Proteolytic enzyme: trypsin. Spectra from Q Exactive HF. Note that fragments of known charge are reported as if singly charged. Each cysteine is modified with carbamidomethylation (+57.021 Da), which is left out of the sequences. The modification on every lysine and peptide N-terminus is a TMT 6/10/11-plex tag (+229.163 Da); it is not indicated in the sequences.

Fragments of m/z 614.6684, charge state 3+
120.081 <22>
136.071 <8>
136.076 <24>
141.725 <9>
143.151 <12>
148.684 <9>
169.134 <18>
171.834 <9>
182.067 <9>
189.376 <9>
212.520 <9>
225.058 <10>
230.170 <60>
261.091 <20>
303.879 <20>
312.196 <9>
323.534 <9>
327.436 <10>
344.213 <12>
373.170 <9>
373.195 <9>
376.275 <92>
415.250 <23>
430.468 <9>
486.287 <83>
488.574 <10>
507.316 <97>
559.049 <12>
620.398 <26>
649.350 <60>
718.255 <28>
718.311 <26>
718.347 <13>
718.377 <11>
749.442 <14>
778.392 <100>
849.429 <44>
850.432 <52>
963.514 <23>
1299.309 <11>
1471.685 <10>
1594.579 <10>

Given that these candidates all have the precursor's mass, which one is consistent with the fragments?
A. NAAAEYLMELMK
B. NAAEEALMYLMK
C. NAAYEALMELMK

Candidate C, NAAYEALMELMK.

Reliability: 0.99
Peak assignments:
136.076 → imm(Y)
230.170 → cleaved tag
261.091 → int(ME)
344.213 → b1
376.275 → y1
415.250 → b2
486.287 → b3
507.316 → y2
620.398 → y3
649.350 → b4
749.442 → y4
778.392 → b5
849.429 → b6